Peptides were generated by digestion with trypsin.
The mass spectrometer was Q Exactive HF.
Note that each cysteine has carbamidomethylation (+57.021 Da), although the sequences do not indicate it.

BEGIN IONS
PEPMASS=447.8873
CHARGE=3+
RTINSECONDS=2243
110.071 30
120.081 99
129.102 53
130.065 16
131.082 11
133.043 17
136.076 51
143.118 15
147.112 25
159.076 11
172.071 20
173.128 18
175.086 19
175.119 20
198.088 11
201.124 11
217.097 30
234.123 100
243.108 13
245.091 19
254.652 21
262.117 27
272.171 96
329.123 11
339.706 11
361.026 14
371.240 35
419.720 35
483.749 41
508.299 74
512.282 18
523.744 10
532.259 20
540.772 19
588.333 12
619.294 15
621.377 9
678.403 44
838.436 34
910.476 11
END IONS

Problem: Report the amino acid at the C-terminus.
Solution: Arginine, written R.

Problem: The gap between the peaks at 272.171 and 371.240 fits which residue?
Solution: The match is valine (V): gap 99.069, residue mass 99.068.

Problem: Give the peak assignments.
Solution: 234.123 is a2; 120.081 is immonium F; 272.171 is y2; 508.299 is y4; 678.403 is y6; 483.749 is y9 2+; 371.240 is y3; 419.720 is y7 2+; 838.436 is y7; 110.071 is immonium H; 262.117 is b2; 254.652 is y4 2+; 175.119 is y1; 532.259 is y10-NH3 2+; 172.071 is int. NG; 540.772 is y10 2+; 245.091 is b2-NH3; 133.043 is immonium C(cam); 243.108 is int. NGA; 339.706 is y6 2+; 621.377 is y5

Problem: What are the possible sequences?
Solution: NFNGACGIHVPR
Probability: 99%

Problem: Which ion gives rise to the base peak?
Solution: The peak at m/z 234.123 is a2: the first 2 residues (NF), charge 1+, minus CO.